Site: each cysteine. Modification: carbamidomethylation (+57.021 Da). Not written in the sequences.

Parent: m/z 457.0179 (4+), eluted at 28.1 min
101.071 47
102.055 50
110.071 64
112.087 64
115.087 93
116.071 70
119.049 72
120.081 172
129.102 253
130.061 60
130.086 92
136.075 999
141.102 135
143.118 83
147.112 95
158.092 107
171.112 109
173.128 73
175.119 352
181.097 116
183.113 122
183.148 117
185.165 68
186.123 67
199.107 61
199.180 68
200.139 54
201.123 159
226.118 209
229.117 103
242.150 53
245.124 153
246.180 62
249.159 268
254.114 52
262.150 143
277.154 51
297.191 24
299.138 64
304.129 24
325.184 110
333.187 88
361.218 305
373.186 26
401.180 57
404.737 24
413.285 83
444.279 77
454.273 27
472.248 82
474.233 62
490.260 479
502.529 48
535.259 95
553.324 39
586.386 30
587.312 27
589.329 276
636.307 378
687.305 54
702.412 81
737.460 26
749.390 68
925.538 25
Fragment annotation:
y1 175.119
y2 262.150
y3 361.218
y5 589.329
y1-NH3 158.092
y2-NH3 245.124
a1 115.087
Q immonium 101.071
E immonium 102.055
R-NH3 immonium 112.087
Candidate peptides:
  [+43.0058]-VIVATPKVKEQDLVSR: 40%
  something else: 60%
Measured neutral mass: 1824.042 Da

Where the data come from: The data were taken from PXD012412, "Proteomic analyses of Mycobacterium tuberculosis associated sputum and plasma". The study covers Mycobacterium tuberculosis and Homo sapiens. Sample details: extract: FASP tryptic digest. Protease: trypsin. Fragmentation: HCD; instrument: Q Exactive.